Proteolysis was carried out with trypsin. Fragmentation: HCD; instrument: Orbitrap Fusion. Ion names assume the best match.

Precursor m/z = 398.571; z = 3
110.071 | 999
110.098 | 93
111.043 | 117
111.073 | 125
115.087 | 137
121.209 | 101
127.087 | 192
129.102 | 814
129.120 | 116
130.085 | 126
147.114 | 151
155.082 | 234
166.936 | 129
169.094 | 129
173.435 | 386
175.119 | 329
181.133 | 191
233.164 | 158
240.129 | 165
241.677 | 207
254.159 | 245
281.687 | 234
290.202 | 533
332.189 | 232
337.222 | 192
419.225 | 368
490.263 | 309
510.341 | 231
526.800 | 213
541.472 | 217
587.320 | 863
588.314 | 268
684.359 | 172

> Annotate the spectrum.
y1 +K 147.114
y3 +GQ 332.189
y4 +S 419.225
y5 +A 490.263
y6 +P 587.320
y7 +P 684.359
b2++ +KK 129.102
b5 +GPV 510.341
y1-NH3 130.085

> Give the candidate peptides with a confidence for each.
KKGPVPPASGQK
P(correct): 99%